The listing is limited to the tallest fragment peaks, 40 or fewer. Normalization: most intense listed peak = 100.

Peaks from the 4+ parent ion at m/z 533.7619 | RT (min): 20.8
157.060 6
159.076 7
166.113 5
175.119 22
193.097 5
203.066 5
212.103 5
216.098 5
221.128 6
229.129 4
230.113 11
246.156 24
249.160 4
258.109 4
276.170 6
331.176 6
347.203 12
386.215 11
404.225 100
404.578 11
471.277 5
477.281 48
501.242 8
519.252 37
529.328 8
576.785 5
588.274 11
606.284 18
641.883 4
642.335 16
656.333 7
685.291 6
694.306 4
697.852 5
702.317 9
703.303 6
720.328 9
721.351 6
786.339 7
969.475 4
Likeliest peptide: AGTFKTDKEGYITNSDGTAR
Chance of being right: 99%
PTMs: none
Monoisotopic mass: 2131.0182 Da
Bonds covered: 10 of 19
Order taken from the database: A1-T3, F4-D7, K8-I12
Peaks accounted for:
157.060 6 ?
159.076 7 internal GT
166.113 5 ?
175.119 22 y1
193.097 5 ?
203.066 5 internal SD
212.103 5 b3-H2O
216.098 5 internal TN
221.128 6 ?
229.129 4 y2-NH3
230.113 11 b3
246.156 24 y2
249.160 4 ?
258.109 4 ?
276.170 6 internal FK
331.176 6 ?
347.203 12 y3
386.215 11 y4-H2O
404.225 100 y4
404.578 11 ?
471.277 5 ?
477.281 48 ?
501.242 8 y5-H2O
519.252 37 y5
529.328 8 ?
576.785 5 ?
588.274 11 y6-H2O
606.284 18 y6
641.883 4 ?
642.335 16 ?
656.333 7 b12²⁺
685.291 6 ?
694.306 4 ?
697.852 5 b13-H2O²⁺
702.317 9 y7-H2O
703.303 6 y7-NH3
720.328 9 y7
721.351 6 b7
786.339 7 ?
969.475 4 ?

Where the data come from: Digestion: trypsin. Fragmentation by HCD; spectra measured on Orbitrap Fusion Lumos.